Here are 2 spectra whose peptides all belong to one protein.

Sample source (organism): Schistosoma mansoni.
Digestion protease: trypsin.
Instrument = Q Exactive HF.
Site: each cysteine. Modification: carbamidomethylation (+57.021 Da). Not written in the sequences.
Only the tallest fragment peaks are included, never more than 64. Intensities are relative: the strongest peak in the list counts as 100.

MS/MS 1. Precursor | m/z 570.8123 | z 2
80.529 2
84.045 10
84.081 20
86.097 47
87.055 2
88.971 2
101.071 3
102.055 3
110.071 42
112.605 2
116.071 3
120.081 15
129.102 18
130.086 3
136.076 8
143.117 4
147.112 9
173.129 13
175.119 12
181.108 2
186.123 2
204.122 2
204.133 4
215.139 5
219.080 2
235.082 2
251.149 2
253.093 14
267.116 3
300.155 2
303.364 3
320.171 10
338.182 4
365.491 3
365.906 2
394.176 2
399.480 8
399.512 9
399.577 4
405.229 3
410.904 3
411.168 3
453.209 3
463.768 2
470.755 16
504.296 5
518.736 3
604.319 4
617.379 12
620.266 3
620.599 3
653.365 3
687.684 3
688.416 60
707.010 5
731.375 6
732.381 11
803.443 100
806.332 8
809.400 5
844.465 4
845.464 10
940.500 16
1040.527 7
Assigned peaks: 175.12 (y1 +R); 504.30 (y4 +MVV); 617.38 (y5 +I); 688.42 (y6 +A); 803.44 (y7 +D); 940.50 (y8 +H); 470.76 (y8 2+); 338.18 (b3 +SLH); 453.21 (b4 +D); 320.17 (b3-H2O); 173.13 (a2); 251.15 (LH internal); 253.09 (HD internal); 300.16 (DAI internal); 86.10 (immonium L/I); 110.07 (immonium H)
Potential peptides:
  SLHDAIMVVR 0.99

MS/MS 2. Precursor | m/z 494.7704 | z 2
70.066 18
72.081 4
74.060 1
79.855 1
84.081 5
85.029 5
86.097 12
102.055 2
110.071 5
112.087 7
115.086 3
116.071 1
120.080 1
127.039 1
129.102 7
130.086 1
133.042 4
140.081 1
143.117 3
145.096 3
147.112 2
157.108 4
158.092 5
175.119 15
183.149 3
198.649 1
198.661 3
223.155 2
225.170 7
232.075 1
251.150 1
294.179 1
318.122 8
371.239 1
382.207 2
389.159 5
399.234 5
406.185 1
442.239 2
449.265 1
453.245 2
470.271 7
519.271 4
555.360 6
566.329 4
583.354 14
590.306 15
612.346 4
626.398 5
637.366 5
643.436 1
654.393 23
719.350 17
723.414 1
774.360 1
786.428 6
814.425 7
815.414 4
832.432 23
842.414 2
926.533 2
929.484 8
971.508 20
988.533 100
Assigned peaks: 175.12 (y1 +R); 406.19 (y3 +AC); 519.27 (y4 +I); 590.31 (y5 +A); 719.35 (y6 +E); 832.43 (y7 +L); 399.23 (b3 +RLE); 470.27 (b4 +A); 583.35 (b5 +I); 654.39 (b6 +A); 814.43 (b7 +C); 157.11 (y1-H2O); 158.09 (y1-NH3); 318.12 (y2-NH3); 389.16 (y3-NH3); 382.21 (b3-NH3); 453.25 (b4-NH3); 566.33 (b5-NH3); 637.37 (b6-NH3); 371.24 (a3); 555.36 (a5); 626.40 (a6); 786.43 (a7); 988.53 (precursor); 232.08 (AC internal); 86.10 (immonium L/I); 102.06 (immonium E); 112.09 (immonium R-NH3); 133.04 (immonium C(cam))
Potential peptides:
  RLEAIACR 0.99

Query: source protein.
T-complex protein 1 subunit eta (A0A3Q0KPW4).

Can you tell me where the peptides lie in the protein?
RLEAIACR (136-143), SLHDAIMVVR (389-398).

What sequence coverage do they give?
Out of 542 residues, 18; that is 3%.